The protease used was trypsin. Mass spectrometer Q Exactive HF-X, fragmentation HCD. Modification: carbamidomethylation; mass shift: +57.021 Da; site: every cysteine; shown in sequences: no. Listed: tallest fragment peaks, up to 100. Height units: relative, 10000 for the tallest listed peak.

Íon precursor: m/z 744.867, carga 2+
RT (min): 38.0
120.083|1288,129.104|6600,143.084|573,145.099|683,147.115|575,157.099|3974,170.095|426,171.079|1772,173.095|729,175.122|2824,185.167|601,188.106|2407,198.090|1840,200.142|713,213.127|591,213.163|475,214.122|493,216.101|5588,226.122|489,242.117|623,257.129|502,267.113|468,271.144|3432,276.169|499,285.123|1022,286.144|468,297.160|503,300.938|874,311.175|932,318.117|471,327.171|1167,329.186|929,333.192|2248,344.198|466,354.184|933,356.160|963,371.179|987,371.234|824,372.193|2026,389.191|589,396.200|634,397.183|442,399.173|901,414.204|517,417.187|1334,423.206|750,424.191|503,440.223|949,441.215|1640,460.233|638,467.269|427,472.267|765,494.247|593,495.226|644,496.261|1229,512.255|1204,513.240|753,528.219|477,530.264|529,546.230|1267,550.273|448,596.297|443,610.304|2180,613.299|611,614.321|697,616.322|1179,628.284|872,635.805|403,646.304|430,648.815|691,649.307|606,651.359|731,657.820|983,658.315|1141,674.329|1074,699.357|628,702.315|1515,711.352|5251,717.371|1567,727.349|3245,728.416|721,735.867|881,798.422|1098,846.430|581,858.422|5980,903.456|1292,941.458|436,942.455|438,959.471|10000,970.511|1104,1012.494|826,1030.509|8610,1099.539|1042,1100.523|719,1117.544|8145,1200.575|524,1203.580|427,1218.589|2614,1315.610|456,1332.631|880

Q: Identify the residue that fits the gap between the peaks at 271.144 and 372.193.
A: The match is threonine (T): gap 101.049, residue mass 101.048.

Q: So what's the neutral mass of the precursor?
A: Result 1487.719 Da; calc: (m/z − 1.00728) × 2.

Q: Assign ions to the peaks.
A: imm F at 120.083, a2 at 129.104, int. AT-CO at 145.099, b2 at 157.099, int. AT at 173.095, y1 at 175.122, int. NT-CO at 188.106, int. NT-H2O at 198.090, int. VN at 214.122, int. NT at 216.101, b3 at 271.144, y2 at 276.169, y3 at 333.192, a4 at 344.198, b4-H2O at 354.184, b4 at 372.193, b5-H2O at 441.215, y4 at 496.261, b6-H2O at 512.255, b6-NH3 at 513.240, b6 at 530.264, y10-H2O^2+ at 550.273, y5 at 610.304, b7-H2O at 613.299, y12-H2O^2+ at 657.820, y12-H2O^2+ isotope at 658.315, y6 at 711.352, precursor-H2O^2+ at 735.867, y7 at 858.422, y8-H2O at 941.458, y8-H2O isotope at 942.455, y8 at 959.471, y9-H2O at 1012.494, y9 at 1030.509, y10-H2O at 1099.539, y10-NH3 at 1100.523, y10 at 1117.544, y11-H2O at 1200.575, y11 at 1218.589, y12-NH3 at 1315.610, y12 at 1332.631

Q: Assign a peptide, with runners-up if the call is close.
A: GVNTSATFTNYGTR
Estimated probability: 0.99

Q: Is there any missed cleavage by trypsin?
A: No, none.

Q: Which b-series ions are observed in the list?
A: b2, b3, b4 and b6.

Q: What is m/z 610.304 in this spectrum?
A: Peak m/z 610.304 -> y5: the last 5 residues (NYGTR), charge 1+.